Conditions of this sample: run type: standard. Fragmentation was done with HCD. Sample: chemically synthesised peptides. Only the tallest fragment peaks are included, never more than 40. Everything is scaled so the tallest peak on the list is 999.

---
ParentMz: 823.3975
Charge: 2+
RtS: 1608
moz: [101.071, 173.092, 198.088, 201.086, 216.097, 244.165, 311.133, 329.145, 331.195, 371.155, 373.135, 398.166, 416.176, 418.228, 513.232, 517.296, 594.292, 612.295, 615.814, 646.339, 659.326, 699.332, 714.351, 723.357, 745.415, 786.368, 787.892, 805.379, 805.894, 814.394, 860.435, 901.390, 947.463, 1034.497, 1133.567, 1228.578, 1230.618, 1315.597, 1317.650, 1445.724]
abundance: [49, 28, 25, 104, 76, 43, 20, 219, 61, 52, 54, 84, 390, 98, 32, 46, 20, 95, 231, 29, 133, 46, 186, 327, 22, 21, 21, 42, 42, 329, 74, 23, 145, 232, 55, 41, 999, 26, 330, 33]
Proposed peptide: AEQSPVSSDVEVSSPK
Certainty: 99%
Also possible: none found
Formula: C68H112N18O29 | Theoretical neutral mass: 1644.7843 Da | Precursor error: -2.3 ppm | Share of listed intensity explained: 96% | Backbone bonds with an ion: 13 of 15
Ion assignments: 101.071 imm(Q); 173.092 a2; 198.088 internal-QS-H2O; 201.086 b2; 216.097 internal-QS; 244.165 y2; 311.133 b3-H2O; 329.145 b3; 331.195 y3; 398.166 b4-H2O; 416.176 b4; 418.228 y4; 513.232 b5; 517.296 y5; 594.292 b6-H2O; 612.295 b6; 615.814 y12²⁺; 646.339 y6; 659.326 y13²⁺; 699.332 b7; 714.351 y14-H2O²⁺; 723.357 y14²⁺; 745.415 y7; 786.368 b8; 814.394 prec-H2O²⁺; 860.435 y8; 901.390 b9; 947.463 y9; 1034.497 y10; 1133.567 y11; 1228.578 b12; 1230.618 y12; 1315.597 b13; 1317.650 y13; 1445.724 y14